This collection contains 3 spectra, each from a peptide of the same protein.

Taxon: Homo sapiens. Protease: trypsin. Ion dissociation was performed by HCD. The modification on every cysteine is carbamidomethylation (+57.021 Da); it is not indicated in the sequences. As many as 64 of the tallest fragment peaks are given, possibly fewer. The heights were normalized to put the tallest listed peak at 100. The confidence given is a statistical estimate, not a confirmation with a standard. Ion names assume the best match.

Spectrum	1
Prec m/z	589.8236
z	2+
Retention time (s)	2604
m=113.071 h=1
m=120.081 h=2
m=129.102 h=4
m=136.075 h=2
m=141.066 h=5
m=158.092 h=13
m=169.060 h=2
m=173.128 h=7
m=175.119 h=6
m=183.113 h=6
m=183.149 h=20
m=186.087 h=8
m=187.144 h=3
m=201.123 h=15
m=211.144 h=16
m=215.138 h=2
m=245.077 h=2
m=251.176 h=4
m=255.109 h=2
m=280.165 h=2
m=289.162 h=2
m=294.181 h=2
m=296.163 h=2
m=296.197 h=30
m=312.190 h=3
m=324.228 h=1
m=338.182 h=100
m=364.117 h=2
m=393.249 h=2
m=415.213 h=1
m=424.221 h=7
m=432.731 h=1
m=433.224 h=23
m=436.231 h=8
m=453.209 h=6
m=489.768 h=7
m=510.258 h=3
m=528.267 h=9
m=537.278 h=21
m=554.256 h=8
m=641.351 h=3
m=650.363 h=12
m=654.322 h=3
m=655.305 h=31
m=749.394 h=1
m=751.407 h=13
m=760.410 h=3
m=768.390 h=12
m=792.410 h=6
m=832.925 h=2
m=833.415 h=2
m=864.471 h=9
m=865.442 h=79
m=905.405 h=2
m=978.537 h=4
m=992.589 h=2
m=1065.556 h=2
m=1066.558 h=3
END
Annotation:
  175.12 y1
  338.18 y2
  453.21 y3
  554.26 y4
  655.31 y5
  768.39 y6
  865.44 y7
  433.22 y7++
  489.77 y8++
  1065.56 y9
  201.12 b2
  158.09 y1-NH3
  424.22 y7-H2O++
  183.11 b2-H2O
  296.20 b3-H2O
  393.25 b4-H2O
  173.13 a2
  183.15 internal-LP-CO
  187.14 internal-LT-CO
  211.14 internal-LP
  215.14 internal-LT
  294.18 internal-PLT-H2O
  312.19 internal-PLT
  324.23 internal-LPL
  528.27 internal-PLTTN(+0.98)
  136.08 Y immonium
  1066.56 y9 M+1
Potential peptides:
* LSLPLTTN(+0.98)YR: confident, 99%

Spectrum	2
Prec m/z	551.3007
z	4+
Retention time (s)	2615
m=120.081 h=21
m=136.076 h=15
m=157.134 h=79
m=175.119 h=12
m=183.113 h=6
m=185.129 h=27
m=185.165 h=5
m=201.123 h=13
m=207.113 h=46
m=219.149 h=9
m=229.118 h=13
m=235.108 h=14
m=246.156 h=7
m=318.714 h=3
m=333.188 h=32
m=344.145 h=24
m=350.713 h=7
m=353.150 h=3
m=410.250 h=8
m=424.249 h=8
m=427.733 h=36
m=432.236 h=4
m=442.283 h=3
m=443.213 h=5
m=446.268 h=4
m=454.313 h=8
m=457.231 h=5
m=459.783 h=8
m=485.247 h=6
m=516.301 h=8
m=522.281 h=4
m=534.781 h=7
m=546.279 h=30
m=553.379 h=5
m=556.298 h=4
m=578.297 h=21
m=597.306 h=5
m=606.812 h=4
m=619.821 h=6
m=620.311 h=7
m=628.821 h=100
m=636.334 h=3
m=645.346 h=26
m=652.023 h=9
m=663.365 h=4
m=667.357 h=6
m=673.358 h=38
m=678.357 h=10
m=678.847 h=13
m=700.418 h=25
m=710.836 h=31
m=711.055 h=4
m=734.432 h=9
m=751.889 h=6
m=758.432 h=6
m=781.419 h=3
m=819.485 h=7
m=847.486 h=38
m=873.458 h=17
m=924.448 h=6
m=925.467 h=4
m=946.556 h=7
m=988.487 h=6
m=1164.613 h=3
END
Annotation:
  175.12 y1
  246.16 y2
  333.19 y3
  427.73 y7++
  485.25 y8++
  534.78 y9++
  578.30 y10++
  628.82 y11++
  678.36 y12++
  751.89 y13++
  673.36 y17+++
  711.06 y18+++
  185.13 b2
  454.31 b4
  553.38 b5
  700.42 b6
  350.71 b6++
  847.49 b7
  424.25 b7++
  946.56 b8
  619.82 y11-H2O++
  620.31 y11-NH3++
  219.15 b4-NH3++
  157.13 a2
  183.11 internal-VT-H2O
  201.12 internal-VT
  516.30 internal-LRVM(+15.99)
  522.28 internal-DHLR
  120.08 F immonium
Potential peptides:
* ALLRVM(+15.99)FVTSVDHLRDSAR: confident, 99%

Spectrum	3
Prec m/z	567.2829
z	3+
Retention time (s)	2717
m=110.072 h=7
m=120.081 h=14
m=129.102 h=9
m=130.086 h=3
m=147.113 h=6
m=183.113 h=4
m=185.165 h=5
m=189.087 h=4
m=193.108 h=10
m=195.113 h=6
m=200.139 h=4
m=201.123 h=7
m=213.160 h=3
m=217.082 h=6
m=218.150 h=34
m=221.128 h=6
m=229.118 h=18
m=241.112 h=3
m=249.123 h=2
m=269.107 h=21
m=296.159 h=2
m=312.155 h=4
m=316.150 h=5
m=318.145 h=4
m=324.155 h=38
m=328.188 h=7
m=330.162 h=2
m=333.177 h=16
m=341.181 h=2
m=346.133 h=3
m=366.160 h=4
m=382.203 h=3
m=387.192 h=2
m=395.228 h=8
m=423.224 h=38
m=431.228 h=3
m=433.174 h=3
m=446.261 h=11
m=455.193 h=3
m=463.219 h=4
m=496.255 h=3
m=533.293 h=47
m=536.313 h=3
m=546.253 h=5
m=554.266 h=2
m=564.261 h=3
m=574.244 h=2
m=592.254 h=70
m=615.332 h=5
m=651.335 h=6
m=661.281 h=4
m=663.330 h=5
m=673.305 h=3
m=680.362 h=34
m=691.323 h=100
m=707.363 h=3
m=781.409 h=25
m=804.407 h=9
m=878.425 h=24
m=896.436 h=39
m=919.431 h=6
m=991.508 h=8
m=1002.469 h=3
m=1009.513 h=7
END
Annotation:
  147.11 y1
  218.15 y2
  333.18 y3
  446.26 y4
  533.29 y5
  680.36 y6
  781.41 y7
  896.44 y8
  1009.51 y9
  269.11 b2
  366.16 b3
  592.25 b5
  691.32 b6
  804.41 b7
  919.43 b8
  129.10 y1-H2O
  130.09 y1-NH3
  200.14 y2-H2O
  201.12 y2-NH3
  316.15 y3-NH3
  663.33 y6-NH3
  382.20 y7-H2O++
  878.43 y8-H2O
  991.51 y9-H2O
  496.26 y9-H2O++
  707.36 y13-H2O++
  574.24 b5-H2O
  1002.47 b9-H2O
  241.11 a2
  564.26 a5
  185.17 internal-VL-CO
  189.09 internal-DT-CO
  195.11 internal-PP
  213.16 internal-VL
  217.08 internal-DT
  221.13 internal-TF-CO
  229.12 internal-EV
  249.12 internal-TF
  324.16 internal-PPE
  328.19 internal-VLD
  423.22 internal-PPEV
  455.19 internal-MPPE
  463.22 internal-FSID
  651.34 internal-PPEVLD
  110.07 H immonium
  120.08 F immonium
Potential peptides:
* HMPPEVLDTFSIDAK: confident, 99%

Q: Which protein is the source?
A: Protocadherin-12 (PCDH12, Q9NPG4).

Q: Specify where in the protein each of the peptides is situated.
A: HMPPEVLDTFSIDAK (286-300), ALLRVMFVTSVDHLRDSAR (689-707), LSLPLTTNYR (1061-1070).

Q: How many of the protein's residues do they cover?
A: 44 of 1184 residues; coverage 4%.